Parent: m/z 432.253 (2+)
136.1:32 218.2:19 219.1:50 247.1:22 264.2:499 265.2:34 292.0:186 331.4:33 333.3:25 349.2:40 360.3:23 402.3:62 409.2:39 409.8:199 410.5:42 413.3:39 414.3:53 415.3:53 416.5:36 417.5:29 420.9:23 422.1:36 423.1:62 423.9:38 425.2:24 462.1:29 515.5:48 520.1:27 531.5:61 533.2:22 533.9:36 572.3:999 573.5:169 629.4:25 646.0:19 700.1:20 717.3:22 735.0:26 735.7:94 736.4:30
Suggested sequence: (cam)-AYGLALAK
Estimated probability: 0.80
Alternative assignments: something else (confidence 0.20)
What each peak is:
y2	218.2
y3	331.4
y4	402.3
y6	572.3
y7	735.7
b2	292.0
b3	349.2
b4	462.1
b5	533.2
b7	717.3
a2	264.2
imm Y	136.1
y6 M+1	573.5

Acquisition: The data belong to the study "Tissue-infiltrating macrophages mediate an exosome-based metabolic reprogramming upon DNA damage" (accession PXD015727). The biological source of the sample is Mus musculus. Experimental condition: run type: fraction series; material: bone marrow-derived macrophage conditioned medium; medium: serum-free medium; time: 24 hours culture; extract: SDS-PAGE gel slices, in-gel trypsin digest. Protease: trypsin. Measured on LTQ Orbitrap. Fragments were measured at unit resolution, so match them within 0.5 m/z.